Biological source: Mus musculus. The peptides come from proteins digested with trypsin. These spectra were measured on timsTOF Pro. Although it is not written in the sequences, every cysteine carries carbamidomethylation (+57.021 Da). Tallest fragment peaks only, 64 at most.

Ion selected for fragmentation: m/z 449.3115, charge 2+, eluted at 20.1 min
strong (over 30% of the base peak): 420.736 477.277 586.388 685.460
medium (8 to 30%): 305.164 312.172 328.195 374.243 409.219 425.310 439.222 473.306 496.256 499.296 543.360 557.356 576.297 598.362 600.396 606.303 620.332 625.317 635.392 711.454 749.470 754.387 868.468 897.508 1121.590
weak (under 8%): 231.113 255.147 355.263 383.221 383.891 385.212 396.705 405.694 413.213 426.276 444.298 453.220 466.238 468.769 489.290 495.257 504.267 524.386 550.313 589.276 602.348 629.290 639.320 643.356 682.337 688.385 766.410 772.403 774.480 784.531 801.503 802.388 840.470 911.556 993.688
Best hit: LVVIVLNK
Match probability: 99%
Error: +2.8 ppm | Matched intensity: 28% | Bond coverage: 5 of 7 | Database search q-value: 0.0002 | Source protein: Glutamate receptor ionotropic, NMDA 2A (Grin2a, P35436) | Species: Mus musculus | Measured neutral mass: 896.608 Da
Explained peaks:
374.243,y3
425.310,b4
473.306,y4
524.386,b5
586.388,y5
685.460,y6
784.531,y7